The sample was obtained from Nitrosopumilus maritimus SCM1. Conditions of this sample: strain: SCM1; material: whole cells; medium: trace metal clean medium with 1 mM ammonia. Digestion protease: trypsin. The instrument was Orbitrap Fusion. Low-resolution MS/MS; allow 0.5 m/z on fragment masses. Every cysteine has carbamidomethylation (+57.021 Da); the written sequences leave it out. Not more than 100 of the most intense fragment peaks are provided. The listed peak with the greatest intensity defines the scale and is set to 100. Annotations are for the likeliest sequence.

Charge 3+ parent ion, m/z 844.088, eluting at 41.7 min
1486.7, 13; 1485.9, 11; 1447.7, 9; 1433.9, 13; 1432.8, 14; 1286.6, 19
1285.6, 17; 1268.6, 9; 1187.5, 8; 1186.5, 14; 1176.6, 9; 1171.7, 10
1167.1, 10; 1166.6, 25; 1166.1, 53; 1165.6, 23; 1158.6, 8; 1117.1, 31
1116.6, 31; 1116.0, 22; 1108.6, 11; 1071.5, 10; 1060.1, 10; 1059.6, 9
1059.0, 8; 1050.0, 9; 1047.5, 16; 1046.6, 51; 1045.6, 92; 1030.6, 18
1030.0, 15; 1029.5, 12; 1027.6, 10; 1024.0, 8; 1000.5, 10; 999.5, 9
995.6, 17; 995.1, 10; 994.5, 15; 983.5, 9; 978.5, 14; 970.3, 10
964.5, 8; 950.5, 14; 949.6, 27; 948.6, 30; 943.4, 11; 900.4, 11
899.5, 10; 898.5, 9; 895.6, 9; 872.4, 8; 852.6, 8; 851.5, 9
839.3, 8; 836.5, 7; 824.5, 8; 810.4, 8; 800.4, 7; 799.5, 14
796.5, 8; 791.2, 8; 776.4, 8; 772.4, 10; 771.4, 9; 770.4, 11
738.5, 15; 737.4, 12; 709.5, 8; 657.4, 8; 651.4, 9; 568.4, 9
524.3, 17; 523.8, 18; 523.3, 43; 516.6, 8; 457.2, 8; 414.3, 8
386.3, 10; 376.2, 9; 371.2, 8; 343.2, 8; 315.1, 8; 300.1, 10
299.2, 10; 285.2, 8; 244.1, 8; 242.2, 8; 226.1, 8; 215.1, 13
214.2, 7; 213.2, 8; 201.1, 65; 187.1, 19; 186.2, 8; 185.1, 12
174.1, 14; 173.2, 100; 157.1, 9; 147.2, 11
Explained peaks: 147.2 = y1 +K, 651.4 = y5, 738.5 = y6 +S, 851.5 = y7 +L, 948.6 = y8 +P, 1045.6 = y9 +P, 523.3 = y9^2+, 1432.8 = y13, 994.5 = y18^2+, 1059.0 = y19^2+ +E, 1116.0 = y20^2+ +N, 1165.6 = y21^2+ +V, 201.1 = b2 +SI, 300.1 = b3 +V, 414.3 = b4 +N, 999.5 = b9, 1485.9 = b14, 1027.6 = y9-H2O, 173.2 = a2, 1046.6 = y9 isotope, 1433.9 = y13 isotope
Call: SIVNEATFHVTGNDPPLSFEIDK
Posterior probability: 99%
Lower-ranked matches: none close
Mods: none
Molecular formula: C113H172N28O38
Calculated mass: 2529.2387 Da
Matched intensity: 38%
Cleavages seen: 12 of 22
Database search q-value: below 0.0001
Protein: Uncharacterized protein (Nmar_1328, A9A2I5)
Residues the ladder does not order: S1-I2, A6-H9, T11-D14, F19-D22